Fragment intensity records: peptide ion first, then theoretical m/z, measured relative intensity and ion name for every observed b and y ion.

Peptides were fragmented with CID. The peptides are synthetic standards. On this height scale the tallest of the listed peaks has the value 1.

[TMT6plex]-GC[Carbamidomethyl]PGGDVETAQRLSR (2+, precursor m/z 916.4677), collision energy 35
287.192:0.02 b1+,
375.235:0.02 y3+,
447.222:0.14 b2+,
530.299:0.02 y9++,
531.336:0.02 y4+,
601.297:0.04 b4+,
658.318:0.05 b5+,
659.395:0.01 y5+,
693.360:0.08 y13++,
729.354:0.06 b12++,
730.432:0.04 y6+,
773.345:1.00 b6+,
785.896:0.04 b13++,
829.412:0.12 b14++,
831.480:0.24 y7+,
872.413:0.15 b7+,
960.522:0.02 y8+,
1001.456:0.26 b8+,
1059.591:0.60 y9+,
1102.504:0.02 b9+,
1173.541:0.02 b10+,
1174.617:0.01 y10+,
1301.599:0.02 b11+,
1385.713:0.08 y13+,
1457.700:0.04 b12+,
1570.785:0.01 b13+,
1657.817:0.08 b14+

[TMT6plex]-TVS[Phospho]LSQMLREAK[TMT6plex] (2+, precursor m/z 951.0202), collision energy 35
331.218:0.08 b1+,
376.276:0.41 y1+,
430.286:0.12 b2+,
447.313:0.30 y2+,
552.823:0.01 y7++,
576.355:0.11 y3+,
596.339:0.04 y8++,
597.285:0.03 b3+,
652.882:0.06 y9++,
663.346:0.01 b9++,
710.369:0.10 b4+,
727.867:0.04 b10++,
732.457:0.14 y4+,
736.381:0.34 y10++,
763.386:1.00 b11++,
785.915:0.11 y11++,
797.401:0.07 b5+,
845.541:0.17 y5+,
925.459:0.21 b6+,
976.581:0.18 y6+,
1056.500:0.07 b7+,
1104.640:0.17 y7+,
1169.584:0.06 b8+,
1191.672:0.21 y8+,
1304.756:0.29 y9+,
1325.685:0.02 b9+,
1454.728:0.11 b10+,
1471.754:0.08 y10+,
1525.765:0.11 b11+,
1570.823:0.01 y11+

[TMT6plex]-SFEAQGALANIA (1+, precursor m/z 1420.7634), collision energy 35
464.271:0.03 b2+,
593.313:0.19 b3+,
664.350:0.13 b4+,
792.409:0.33 b5+,
849.430:0.30 b6+,
920.468:0.71 b7+,
1033.552:0.77 b8+,
1104.589:0.67 b9+,
1218.632:0.88 b10+,
1331.716:1.00 b11+

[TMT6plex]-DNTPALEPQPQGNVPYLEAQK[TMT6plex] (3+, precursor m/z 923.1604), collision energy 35
345.197:0.03 b1+,
376.276:0.28 y1+,
459.240:0.03 b2+,
504.334:0.07 y2+,
539.311:0.20 y7++,
560.288:0.08 b3+,
575.371:0.12 y3+,
588.845:0.05 y8++,
645.866:0.03 y9++,
657.341:0.03 b4+,
674.377:0.08 y10++,
704.414:0.12 y4+,
728.378:0.08 b5+,
738.406:0.05 y11++,
786.933:0.75 y12++,
817.498:0.12 y5+,
841.462:0.17 b6+,
899.488:1.00 y14++,
964.010:0.25 y15++,
970.504:0.58 b7+,
980.561:0.05 y6+,
1020.552:0.05 y16++,
1067.557:0.02 b8+,
1077.614:0.82 y7+,
1104.597:0.13 y18++,
1155.121:0.02 y19++,
1176.683:0.07 y8+,
1195.616:0.37 b9+,
1212.142:0.05 y20++,
1347.747:0.03 y10+,
1690.860:0.13 b14+

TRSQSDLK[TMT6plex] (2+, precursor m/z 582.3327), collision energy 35
258.156:0.04 b2+,
338.156:0.01 b6++,
345.188:0.02 b3+,
376.276:0.17 y1+,
394.698:0.01 b7++,
453.758:0.01 y6++,
473.247:0.03 b4+,
489.360:1.00 y2+,
531.809:0.12 y7++,
560.279:0.31 b5+,
604.387:0.08 y3+,
675.306:0.90 b6+,
691.419:0.16 y4+,
788.390:0.06 b7+,
819.477:0.04 y5+,
906.509:0.25 y6+

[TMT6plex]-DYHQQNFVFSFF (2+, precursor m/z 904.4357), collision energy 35
313.155:0.06 y2+,
345.197:0.09 b1+,
400.187:0.01 y3+,
508.260:0.19 b2+,
547.255:0.07 y4+,
631.312:1.00 b8++,
645.319:0.12 b3+,
646.324:0.05 y5+,
650.809:0.04 y10++,
704.846:0.85 b9++,
748.362:0.35 b10++,
773.378:0.31 b4+,
793.392:0.06 y6+,
821.896:0.41 b11++,
1015.479:0.06 b6+,
1035.493:0.05 y8+,
1162.548:0.19 b7+,
1163.552:0.10 y9+,
1261.616:0.32 b8+,
1408.685:0.02 b9+,
1463.674:0.04 y11+

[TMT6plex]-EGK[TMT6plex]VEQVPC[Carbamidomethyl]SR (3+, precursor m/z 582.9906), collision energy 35
175.119:0.05 y1+,
260.121:0.01 y4++,
262.151:0.04 y2+,
359.213:0.17 b1+,
387.250:0.15 b3++,
416.234:0.02 b2+,
422.182:0.02 y3+,
436.784:0.18 b4++,
438.206:0.01 y7++,
487.740:0.10 y8++,
501.305:0.54 b5++,
519.234:0.37 y4+,
565.335:0.87 b6++,
614.869:1.00 b7++,
618.303:0.11 y5+,
663.395:0.03 b8++,
666.369:0.04 y9++,
694.880:0.52 y10++,
743.410:0.18 b9++,
746.361:0.25 y6+,
773.492:0.06 b3+,
786.926:0.31 b10++,
872.561:0.01 b4+,
875.404:0.11 y7+,
974.472:0.08 y8+,
1129.662:0.02 b6+,
1228.730:0.05 b7+

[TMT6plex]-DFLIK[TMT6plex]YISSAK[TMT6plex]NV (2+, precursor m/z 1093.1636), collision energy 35
345.197:0.33 b1+,
492.266:0.10 b2+,
589.387:0.07 y3+,
605.350:0.17 b3+,
660.424:0.07 y4+,
676.423:0.03 b7++,
718.434:0.13 b4+,
719.939:0.03 b8++,
734.450:0.10 y9++,
747.456:0.13 y5+,
790.992:0.10 y10++,
834.488:0.30 y6+,
847.534:0.10 y11++,
921.069:1.00 y12++,
947.572:0.20 y7+,
977.603:0.67 b11++,
1034.624:0.83 b12++,
1075.692:0.83 b5+,
1110.636:0.17 y8+,
1238.755:0.20 b6+,
1351.839:0.20 b7+,
1438.871:0.07 b8+,
1467.894:0.17 y9+,
1580.978:0.07 y10+,
1596.940:0.07 b10+,
1694.062:0.03 y11+,
1841.130:0.03 y12+

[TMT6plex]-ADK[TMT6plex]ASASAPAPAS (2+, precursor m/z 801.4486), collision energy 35
274.140:0.10 y3+,
301.207:0.04 b1+,
345.177:0.01 y4+,
416.234:0.06 b2+,
442.230:0.09 y5+,
501.803:0.02 b6++,
513.267:0.03 y6+,
545.319:0.09 b7++,
580.837:0.31 b8++,
600.299:0.02 y7+,
629.364:0.13 b9++,
651.349:0.11 y12++,
664.882:1.00 b10++,
671.336:0.04 y8+,
713.409:0.06 b11++,
748.927:0.39 b12++,
758.368:0.04 y9+,
773.492:0.06 b3+,
844.529:0.02 b4+,
931.561:0.02 b5+,
1002.598:0.07 b6+,
1089.630:0.08 b7+,
1160.668:0.28 b8+,
1186.663:0.05 y11+,
1257.720:0.01 b9+,
1328.757:0.15 b10+